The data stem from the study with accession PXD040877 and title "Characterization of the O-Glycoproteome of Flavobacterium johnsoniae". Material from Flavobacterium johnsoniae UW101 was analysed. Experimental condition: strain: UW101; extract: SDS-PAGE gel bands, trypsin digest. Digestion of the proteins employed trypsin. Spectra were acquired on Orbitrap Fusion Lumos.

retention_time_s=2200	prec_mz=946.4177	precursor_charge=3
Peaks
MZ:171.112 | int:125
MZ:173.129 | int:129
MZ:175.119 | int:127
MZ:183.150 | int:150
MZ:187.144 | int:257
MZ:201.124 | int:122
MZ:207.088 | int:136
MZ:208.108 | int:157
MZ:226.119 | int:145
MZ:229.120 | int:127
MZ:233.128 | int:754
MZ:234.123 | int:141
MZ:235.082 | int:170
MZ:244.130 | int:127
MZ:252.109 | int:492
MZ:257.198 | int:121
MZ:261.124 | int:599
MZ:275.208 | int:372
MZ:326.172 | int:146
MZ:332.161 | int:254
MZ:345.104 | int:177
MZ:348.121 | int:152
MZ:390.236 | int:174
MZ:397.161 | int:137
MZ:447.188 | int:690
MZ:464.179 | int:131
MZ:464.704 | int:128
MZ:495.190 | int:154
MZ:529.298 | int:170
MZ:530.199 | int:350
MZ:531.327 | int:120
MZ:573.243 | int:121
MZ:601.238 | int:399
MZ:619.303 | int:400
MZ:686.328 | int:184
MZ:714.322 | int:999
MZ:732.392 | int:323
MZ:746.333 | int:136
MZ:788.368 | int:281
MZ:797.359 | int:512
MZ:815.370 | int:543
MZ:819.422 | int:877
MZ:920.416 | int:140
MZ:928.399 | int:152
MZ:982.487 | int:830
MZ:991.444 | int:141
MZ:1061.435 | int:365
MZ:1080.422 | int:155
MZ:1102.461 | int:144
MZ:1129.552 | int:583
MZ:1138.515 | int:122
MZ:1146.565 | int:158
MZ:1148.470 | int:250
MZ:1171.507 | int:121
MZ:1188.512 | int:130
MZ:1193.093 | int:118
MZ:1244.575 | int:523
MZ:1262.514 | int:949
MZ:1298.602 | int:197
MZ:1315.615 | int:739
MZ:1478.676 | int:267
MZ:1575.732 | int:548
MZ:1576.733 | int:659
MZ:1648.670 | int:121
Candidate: HNYDALTMDSNPYADFYSINDDKK, probability 99%
PTMs: none
Formula: C124H177N31O44S
Share of listed intensity explained: 81%
Cleavages seen: 18 of 23
Protein's organism: Flavobacterium johnsoniae
Cleavage: one end was not made by the enzyme
Residues the ladder does not order: H1-N2, Y3-D4, M8-D9, N20-D21
Assignments: 173.13 is internal-SI-CO, 201.12 is internal-SI, 233.13 is internal-PY-CO, 235.08 is b2-NH3, 244.13 is y4-H2O²⁺, 252.11 is b2, 257.20 is y2-H2O, 261.12 is internal-PY, 275.21 is y2, 332.16 is internal-PYA, 345.10 is internal-NDD, 348.12 is internal-TMD, 390.24 is y3, 397.16 is b3-H2O, 447.19 is internal-PYAD, 464.18 is internal-NYDA, 464.70 is b8-H2O²⁺, 530.20 is b4, 573.24 is a5, 601.24 is b5, 619.30 is y5, 686.33 is a6, 714.32 is b6, 732.39 is y6, 788.37 is y13²⁺, 797.36 is b7-H2O, 815.37 is b7, 819.42 is y7, 982.49 is y8, 1061.44 is b9, 1129.55 is y9, 1148.47 is b10, 1244.58 is y10, 1262.51 is b11, 1298.60 is y11-NH3, 1315.62 is y11, 1478.68 is y12, 1575.73 is y13, 1576.73 is y13 isotope